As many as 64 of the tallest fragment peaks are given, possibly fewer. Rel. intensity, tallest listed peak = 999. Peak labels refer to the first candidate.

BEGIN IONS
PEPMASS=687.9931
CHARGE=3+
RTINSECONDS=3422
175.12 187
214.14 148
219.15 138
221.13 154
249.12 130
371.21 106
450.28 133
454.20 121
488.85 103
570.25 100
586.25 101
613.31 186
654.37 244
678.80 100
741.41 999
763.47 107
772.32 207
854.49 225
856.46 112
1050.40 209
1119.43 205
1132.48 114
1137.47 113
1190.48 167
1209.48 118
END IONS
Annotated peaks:
450.28 y3
654.37 y5
741.41 y6
371.21 y6 2+
854.49 y7
586.25 b5
772.32 b7
1050.40 b9
1137.47 b10
1119.43 b10-H2O
1190.48 b11-H2O
Ranked matches:
* AFEHTADYDSAISGFFRK	0.90
Elemental formula: C94H132N24O29
Calculated mass: 2060.9592 Da
Explained intensity: 60%
Protein's organism: Aspergillus brasiliensis
Measured neutral mass: 2060.957 Da
Order taken from the database: A1-T5, A6-D7, Y8-D9, G14-F15, F16-K18

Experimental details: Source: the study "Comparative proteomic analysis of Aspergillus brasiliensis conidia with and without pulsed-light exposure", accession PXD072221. The sample under study is from Aspergillus brasiliensis CBS 101740. Recorded for this sample: strain: CBS 101740; material: conidia; treatment: pulsed light; dose: 1.24 J/cm2. enzyme=trypsin. MS used: Q Exactive HF.